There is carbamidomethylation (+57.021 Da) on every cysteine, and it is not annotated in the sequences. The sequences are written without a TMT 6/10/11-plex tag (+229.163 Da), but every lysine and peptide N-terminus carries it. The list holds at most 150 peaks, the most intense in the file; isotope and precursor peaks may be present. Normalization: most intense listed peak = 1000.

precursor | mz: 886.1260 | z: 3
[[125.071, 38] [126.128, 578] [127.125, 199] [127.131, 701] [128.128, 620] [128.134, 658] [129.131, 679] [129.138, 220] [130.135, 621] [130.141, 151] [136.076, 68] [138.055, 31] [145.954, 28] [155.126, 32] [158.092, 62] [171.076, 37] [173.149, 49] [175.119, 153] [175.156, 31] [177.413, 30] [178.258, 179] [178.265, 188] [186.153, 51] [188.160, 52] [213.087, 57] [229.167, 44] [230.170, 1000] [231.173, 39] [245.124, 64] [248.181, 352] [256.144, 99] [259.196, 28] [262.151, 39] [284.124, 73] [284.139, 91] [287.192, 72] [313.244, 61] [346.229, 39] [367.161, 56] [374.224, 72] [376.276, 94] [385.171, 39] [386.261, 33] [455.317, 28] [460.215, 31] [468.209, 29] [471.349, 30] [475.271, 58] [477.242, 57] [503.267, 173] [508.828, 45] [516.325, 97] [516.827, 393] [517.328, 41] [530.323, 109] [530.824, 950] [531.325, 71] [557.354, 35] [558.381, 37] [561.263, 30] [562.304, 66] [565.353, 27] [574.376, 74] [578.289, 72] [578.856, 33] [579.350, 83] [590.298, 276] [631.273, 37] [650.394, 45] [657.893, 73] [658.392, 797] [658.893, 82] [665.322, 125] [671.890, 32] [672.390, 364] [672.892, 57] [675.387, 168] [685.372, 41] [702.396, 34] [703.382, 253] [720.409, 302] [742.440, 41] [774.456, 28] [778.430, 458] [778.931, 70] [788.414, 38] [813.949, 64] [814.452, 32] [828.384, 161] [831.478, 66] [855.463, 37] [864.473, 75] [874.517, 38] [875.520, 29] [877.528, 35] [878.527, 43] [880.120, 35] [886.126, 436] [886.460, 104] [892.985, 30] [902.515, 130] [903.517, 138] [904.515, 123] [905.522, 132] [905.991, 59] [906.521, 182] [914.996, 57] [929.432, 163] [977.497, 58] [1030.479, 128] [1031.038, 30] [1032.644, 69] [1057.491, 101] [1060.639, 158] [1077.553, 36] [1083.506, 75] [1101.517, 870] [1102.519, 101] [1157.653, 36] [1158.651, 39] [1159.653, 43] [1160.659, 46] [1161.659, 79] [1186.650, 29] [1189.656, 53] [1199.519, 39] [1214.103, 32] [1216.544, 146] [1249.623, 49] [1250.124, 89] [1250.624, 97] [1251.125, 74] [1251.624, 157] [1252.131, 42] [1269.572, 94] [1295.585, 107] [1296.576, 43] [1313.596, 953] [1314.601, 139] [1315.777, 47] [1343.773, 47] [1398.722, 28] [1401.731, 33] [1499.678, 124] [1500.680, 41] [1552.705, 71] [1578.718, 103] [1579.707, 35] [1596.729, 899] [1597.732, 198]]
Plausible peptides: {"GSESLKPWPDATTYSTGSASR": "very high"}
Modifications: only the fixed ones | Molecular formula: C110[13C]8H184N28[15N]2O39 | Precursor error: +0.6 ppm | Organism: Cricetulus griseus | Precursor neutral mass: 2655.356 Da
Explained peaks:
126.128 → reporter
127.125 → reporter
127.131 → reporter
128.128 → reporter
128.134 → reporter
129.131 → reporter
129.138 → reporter
130.135 → reporter
130.141 → reporter
136.076 → imm(Y)
158.092 → y1-NH3
175.119 → y1
213.087 → int. PD
230.170 → tag ion
231.173 → tag ion iso1
245.124 → y2-NH3
256.144 → int. PW-CO
259.196 → a1
262.151 → y2
284.124 → int. PDA
284.139 → int. PW
287.192 → b1
346.229 → a2
374.224 → b2
385.171 → int. PDAT
455.317 → int. KP
460.215 → y5-NH3
471.349 → int. LK
475.271 → a3
477.242 → y5
503.267 → b3
530.824 → b6^2
531.325 → b6^2 iso1
558.381 → int. SLK
561.263 → y6-NH3
562.304 → a4
578.289 → y6
579.350 → b7^2
590.298 → b4
665.322 → y7
672.390 → b8^2
672.892 → b8^2 iso1
675.387 → a5
685.372 → b5-H2O
703.382 → b5
778.430 → b10^2
778.931 → b10^2 iso1
813.949 → b11^2
814.452 → b11^2 iso1
828.384 → y8
855.463 → b12-H2O^2
864.473 → b12^2
880.120 → parent-H2O^3
886.126 → parent^3
886.460 → parent^3 iso1
905.991 → b13-H2O^2
914.996 → b13^2
929.432 → y9
977.497 → y16^2
1030.479 → y10
1031.038 → b15-H2O^2
1032.644 → a6
1060.639 → b6
1077.553 → y18^2
1083.506 → y11-H2O
1101.517 → y11
1102.519 → y11 iso1
1199.519 → y12-NH3
1216.544 → y12
1295.585 → y13-H2O
1313.596 → y13
1314.601 → y13 iso1
1315.777 → a8
1343.773 → b8
1499.678 → y14
1500.680 → y14 iso1
1578.718 → y15-H2O
1596.729 → y15
1597.732 → y15 iso1

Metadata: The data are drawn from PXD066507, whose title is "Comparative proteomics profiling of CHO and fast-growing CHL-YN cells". Biological source: Cricetulus griseus. The sample: tmt channels: CHO-K1-IgG cells, CHL-YN-IgG cells, lung tissue (triplicates); fraction: 12. The protease used was trypsin. Run on Orbitrap Fusion Lumos, fragmented with HCD.